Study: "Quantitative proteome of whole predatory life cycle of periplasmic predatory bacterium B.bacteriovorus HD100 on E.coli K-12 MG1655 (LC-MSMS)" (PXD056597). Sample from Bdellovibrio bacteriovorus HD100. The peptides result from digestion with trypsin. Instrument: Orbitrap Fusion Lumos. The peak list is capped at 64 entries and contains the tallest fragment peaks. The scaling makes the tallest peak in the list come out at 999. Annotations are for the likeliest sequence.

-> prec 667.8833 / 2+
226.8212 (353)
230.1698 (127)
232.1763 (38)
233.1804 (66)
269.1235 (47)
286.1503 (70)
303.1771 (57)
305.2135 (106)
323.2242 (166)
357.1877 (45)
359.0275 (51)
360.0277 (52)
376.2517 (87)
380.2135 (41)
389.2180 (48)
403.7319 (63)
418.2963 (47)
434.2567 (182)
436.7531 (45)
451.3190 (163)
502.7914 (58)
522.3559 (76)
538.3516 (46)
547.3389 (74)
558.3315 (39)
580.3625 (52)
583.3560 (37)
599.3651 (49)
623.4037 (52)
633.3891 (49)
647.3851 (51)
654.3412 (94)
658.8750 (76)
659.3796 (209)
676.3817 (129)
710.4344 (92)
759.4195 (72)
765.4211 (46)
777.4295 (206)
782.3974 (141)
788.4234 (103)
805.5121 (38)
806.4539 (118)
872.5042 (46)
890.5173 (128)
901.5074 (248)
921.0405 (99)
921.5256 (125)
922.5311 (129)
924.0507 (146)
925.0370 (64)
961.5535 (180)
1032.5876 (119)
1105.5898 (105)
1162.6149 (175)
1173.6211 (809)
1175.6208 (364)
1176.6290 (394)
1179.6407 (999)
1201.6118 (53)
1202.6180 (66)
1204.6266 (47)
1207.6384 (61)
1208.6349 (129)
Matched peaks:
mz,ion
303.1771,y2 +QR
558.3315,y5 +LAA
659.3796,y6 +T
788.4234,y7 +E
901.5074,y8 +I
434.2567,b1 +(tmtpro)-E
547.3389,b2 +I
676.3817,b3 +E
777.4295,b4 +T
890.5173,b5 +L
961.5535,b6 +A
1032.5876,b7 +A
286.1503,y2-NH3
357.1877,y3-NH3
759.4195,b4-H2O
872.5042,b5-H2O
658.8750,p-H2O^2
305.2135,cleaved tag
Best candidate: (tmtpro)-EIETLAAQR
Est. probability: 99%
Other contenders: none in contention
PTMs: a TMTpro tag on the N-terminus
Calculated monoisotopic mass: 1333.7526 Da
Precursor mass error: -0.4 ppm
Share of listed intensity explained: 25%
Cleavages seen: 7 of 8
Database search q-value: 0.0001
Source protein: Putative cAMP-dependent protein kinase (Bd1502, Q6MMX0)
Species: Bdellovibrio bacteriovorus